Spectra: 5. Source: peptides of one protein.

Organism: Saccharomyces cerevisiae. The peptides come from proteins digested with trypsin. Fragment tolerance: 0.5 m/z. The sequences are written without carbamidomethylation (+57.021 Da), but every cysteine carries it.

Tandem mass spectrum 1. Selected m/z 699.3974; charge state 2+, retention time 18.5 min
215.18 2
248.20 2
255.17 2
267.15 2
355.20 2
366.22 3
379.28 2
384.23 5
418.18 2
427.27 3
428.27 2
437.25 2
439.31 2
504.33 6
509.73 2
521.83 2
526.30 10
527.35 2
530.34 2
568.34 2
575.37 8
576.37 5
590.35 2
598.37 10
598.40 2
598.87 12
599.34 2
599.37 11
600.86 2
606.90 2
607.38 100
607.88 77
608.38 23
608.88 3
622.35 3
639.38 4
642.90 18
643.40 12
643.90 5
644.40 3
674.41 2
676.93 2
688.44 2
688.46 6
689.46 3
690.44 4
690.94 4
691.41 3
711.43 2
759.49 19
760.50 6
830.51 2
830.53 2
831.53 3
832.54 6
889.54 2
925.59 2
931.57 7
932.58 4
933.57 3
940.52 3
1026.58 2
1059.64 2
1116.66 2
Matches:
1) IAPGQTAALAMVVR, confident, 99%
Peaks accounted for: 504.33 -> y4 | 575.37 -> y5 +A | 688.46 -> y6 +L | 759.49 -> y7 +A | 830.53 -> y8 +A | 931.57 -> y9 +T | 1059.64 -> y10 +Q | 530.34 -> y10 2+ | 607.38 -> y12 2+ +PG | 642.90 -> y13 2+ +A | 639.38 -> b7 | 598.37 -> y12-H2O 2+ | 622.35 -> b7-NH3 | 690.44 -> precursor-H2O 2+ | 689.46 -> y6 13C | 760.50 -> y7 13C | 932.58 -> y9 13C

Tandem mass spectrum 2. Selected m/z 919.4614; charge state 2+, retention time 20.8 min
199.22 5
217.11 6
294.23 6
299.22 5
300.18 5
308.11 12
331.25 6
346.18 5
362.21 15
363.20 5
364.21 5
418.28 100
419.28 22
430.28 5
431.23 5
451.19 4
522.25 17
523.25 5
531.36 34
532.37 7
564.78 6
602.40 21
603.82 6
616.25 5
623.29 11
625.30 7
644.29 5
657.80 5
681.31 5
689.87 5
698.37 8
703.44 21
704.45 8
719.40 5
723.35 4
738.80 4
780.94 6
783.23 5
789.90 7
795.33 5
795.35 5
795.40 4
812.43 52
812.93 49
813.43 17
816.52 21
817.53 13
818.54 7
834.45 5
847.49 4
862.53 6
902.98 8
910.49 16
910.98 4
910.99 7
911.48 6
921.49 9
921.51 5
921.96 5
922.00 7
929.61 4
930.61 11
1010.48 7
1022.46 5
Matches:
1) TIM[+15.9949]CTGDNILTAISVGR, confident, 99%
Peaks accounted for: 331.25 -> y3 +VGR | 418.28 -> y4 +S | 531.36 -> y5 +I | 602.40 -> y6 +A | 703.44 -> y7 +T | 816.52 -> y8 +L | 929.61 -> y9 +I | 812.43 -> y15 2+ | 362.21 -> b3 +TIM[+15.9949] | 522.25 -> b4 +C | 623.29 -> b5 +T | 795.33 -> b7 +GD | 1022.46 -> b9 +NI | 910.49 -> precursor-H2O 2+ | 363.20 -> b3 13C | 419.28 -> y4 13C | 523.25 -> b4 13C | 532.37 -> y5 13C | 704.45 -> y7 13C | 817.53 -> y8 13C

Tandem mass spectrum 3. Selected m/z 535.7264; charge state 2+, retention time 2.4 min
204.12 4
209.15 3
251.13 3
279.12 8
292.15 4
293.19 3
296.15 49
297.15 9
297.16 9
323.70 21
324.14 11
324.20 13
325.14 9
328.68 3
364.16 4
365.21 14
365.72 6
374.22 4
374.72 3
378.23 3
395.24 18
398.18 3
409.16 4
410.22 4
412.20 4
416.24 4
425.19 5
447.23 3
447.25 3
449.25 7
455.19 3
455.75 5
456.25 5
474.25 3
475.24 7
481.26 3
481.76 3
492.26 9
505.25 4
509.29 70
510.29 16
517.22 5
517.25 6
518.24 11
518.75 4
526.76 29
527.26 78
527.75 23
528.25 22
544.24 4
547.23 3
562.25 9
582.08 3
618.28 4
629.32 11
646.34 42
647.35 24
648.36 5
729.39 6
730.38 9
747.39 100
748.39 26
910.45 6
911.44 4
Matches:
1) CYTHNGYR, confident, 99%
Peaks accounted for: 395.24 -> y3 +GYR | 509.29 -> y4 +N | 646.34 -> y5 +H | 323.70 -> y5 2+ | 747.39 -> y6 +T | 374.22 -> y6 2+ | 910.45 -> y7 +Y | 455.75 -> y7 2+ | 324.20 -> b2 +CY | 425.19 -> b3 +T | 562.25 -> b4 +H | 378.23 -> y3-NH3 | 492.26 -> y4-NH3 | 629.32 -> y5-NH3 | 729.39 -> y6-H2O | 730.38 -> y6-NH3 | 365.21 -> y6-H2O 2+ | 544.24 -> b4-H2O | 296.15 -> a2 | 526.76 -> precursor-H2O 2+ | 510.29 -> y4 13C | 748.39 -> y6 13C

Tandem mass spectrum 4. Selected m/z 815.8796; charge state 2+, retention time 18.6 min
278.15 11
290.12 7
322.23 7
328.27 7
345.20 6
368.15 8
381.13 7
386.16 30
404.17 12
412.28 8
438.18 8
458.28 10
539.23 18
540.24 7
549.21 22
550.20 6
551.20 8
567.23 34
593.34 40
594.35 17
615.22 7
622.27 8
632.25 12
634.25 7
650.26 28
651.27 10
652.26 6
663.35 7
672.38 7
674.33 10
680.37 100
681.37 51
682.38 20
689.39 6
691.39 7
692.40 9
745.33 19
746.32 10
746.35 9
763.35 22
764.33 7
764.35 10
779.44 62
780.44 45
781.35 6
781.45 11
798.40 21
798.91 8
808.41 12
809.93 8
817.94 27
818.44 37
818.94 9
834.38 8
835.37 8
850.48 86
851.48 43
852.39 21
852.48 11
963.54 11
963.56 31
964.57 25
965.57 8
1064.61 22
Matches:
1) ECNYTLAVSGDVFR, confident, 99%
Peaks accounted for: 322.23 -> y2 +FR | 593.34 -> y5 +GDV | 680.37 -> y6 +S | 779.44 -> y7 +V | 850.48 -> y8 +A | 963.56 -> y9 +L | 1064.61 -> y10 +T | 290.12 -> b2 +EC | 404.17 -> b3 +N | 567.23 -> b4 +Y | 781.35 -> b6 +TL | 663.35 -> y6-NH3 | 386.16 -> b3-H2O | 549.21 -> b4-H2O | 650.26 -> b5-H2O | 763.35 -> b6-H2O | 834.38 -> b7-H2O | 539.23 -> a4 | 594.35 -> y5 13C | 681.37 -> y6 13C | 851.48 -> y8 13C

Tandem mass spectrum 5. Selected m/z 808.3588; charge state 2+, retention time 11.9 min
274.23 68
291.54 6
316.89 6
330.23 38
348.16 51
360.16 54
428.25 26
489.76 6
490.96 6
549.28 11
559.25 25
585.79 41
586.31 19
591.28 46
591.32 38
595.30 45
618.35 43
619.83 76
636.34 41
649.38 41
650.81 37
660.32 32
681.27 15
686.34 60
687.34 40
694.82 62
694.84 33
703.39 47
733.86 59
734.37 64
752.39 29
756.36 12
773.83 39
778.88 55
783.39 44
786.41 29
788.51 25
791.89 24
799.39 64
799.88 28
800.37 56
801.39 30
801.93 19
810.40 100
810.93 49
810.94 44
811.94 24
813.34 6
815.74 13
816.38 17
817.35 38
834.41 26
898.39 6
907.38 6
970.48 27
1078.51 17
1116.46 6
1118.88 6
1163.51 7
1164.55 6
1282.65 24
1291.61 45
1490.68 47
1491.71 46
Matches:
1) NLAEMSHFHCDVR, confident, 99%
Peaks accounted for: 274.23 -> y2 +VR | 549.28 -> y4 +CD | 686.34 -> y5 +H | 970.48 -> y7 +HF | 694.82 -> y11 2+ | 428.25 -> b4 | 559.25 -> b5 +M | 783.39 -> b7 +SH | 816.38 -> y6-NH3 | 799.39 -> precursor-H2O 2+

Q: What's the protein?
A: Vacuolar cation-transporting ATPase YPK9 (YPK9, Q12697).

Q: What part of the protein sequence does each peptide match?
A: NLAEMSHFHCDVR (542-554), IAPGQTAALAMVVR (652-665), CYTHNGYR (983-990), TIMCTGDNILTAISVGR (1049-1065), ECNYTLAVSGDVFR (1123-1136).

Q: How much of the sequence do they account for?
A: 66 of the 1472 residues, or 4%.